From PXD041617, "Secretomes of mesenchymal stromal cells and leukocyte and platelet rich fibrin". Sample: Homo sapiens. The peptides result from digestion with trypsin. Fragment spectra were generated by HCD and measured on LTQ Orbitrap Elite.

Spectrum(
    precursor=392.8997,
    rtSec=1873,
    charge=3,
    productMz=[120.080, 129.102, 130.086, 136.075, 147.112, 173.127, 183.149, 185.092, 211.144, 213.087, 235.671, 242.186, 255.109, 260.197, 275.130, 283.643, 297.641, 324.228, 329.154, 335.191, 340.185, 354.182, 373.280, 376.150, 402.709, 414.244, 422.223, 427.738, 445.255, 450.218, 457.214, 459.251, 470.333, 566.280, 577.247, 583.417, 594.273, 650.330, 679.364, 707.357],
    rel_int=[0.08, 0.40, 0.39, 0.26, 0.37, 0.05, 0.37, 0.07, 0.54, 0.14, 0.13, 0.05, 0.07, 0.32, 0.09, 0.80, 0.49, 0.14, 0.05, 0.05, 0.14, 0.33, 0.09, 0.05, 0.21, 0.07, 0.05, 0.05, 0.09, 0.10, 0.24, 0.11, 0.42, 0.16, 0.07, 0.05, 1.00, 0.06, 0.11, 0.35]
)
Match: [Carbamidomethyl]-DRQHLPLIK
Probability: 60%
Fragment assignments:
m/z 129.102: y1-H2O
m/z 130.086: y1-NH3
m/z 147.112: y1
m/z 183.149: internal-LP-CO
m/z 211.144: internal-LP
m/z 235.671: y4^2
m/z 242.186: y2-H2O
m/z 260.197: y2
m/z 297.641: b4^2
m/z 324.228: internal-LPL
m/z 329.154: b2
m/z 354.182: b5^2
m/z 373.280: y3
m/z 402.709: b6^2
m/z 422.223: internal-RQH
m/z 457.214: b3
m/z 459.251: b7^2
m/z 470.333: y4
m/z 566.280: a4
m/z 577.247: b4-NH3
m/z 583.417: y5
m/z 594.273: b4
m/z 679.364: a5
m/z 707.357: b5